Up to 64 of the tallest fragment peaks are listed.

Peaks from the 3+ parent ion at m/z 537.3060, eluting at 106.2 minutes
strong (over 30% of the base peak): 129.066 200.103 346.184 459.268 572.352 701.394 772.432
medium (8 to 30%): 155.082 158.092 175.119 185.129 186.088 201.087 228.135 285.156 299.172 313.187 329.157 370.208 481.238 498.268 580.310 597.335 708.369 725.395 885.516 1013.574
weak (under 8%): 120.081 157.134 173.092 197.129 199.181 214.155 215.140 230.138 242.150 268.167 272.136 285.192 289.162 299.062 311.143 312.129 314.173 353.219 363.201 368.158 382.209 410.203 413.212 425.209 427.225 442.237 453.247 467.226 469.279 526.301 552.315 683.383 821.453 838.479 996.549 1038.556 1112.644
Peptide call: GAALNAVQIAELLGNR
Match confidence: 99%
PTMs: none; Formula: C69H120N22O22; Monoisotopic mass: 1608.8948 Da; Mass error: +0.9 ppm; Source protein: Aspartate-semialdehyde dehydrogenase (asd, A1B5R5); Species: Paracoccus denitrificans; Neutral mass: 1608.896 Da; Order not fixed by the main ion series: G1-A2, N5-A6
Annotated peaks: b2 = 129.066, internal AL-CO = 157.134, y1-NH3 = 158.092, internal AE-CO = 173.092, y1 = 175.119, internal AL = 185.129, internal NA = 186.088, b3 = 200.103, internal AE = 201.087, internal QI-CO = 214.155, internal LN = 228.135, y4^2 = 230.138, internal QI = 242.150, y2-NH3 = 272.136, internal NAV = 285.156, a4 = 285.192, y2 = 289.162, internal ALN = 299.172, b4 = 313.187, internal IAE = 314.173, y3-NH3 = 329.157, y3 = 346.184, internal AALN = 370.208, b5-NH3 = 410.203, internal NAVQ = 413.212, y4-NH3 = 442.237, y4 = 459.268, b6-NH3 = 481.238, b6 = 498.268, y5 = 572.352, b7-NH3 = 580.310, b7 = 597.335, y6-H2O = 683.383, y6 = 701.394, b8-NH3 = 708.369, b8 = 725.395, y7 = 772.432, b9-NH3 = 821.453, b9 = 838.479, y8 = 885.516, y9-NH3 = 996.549, y9 = 1013.574, b11 = 1038.556, y10 = 1112.644

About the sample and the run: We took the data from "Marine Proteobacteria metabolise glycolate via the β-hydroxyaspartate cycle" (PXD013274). Derived from Paracoccus denitrificans PD1222. Sample details: strain: PD1222; material: cells; time: mid-exponential phase; extract: SDS lysate, tryptic peptides (SP3). The digest was prepared with trypsin. These spectra were measured on Q Exactive.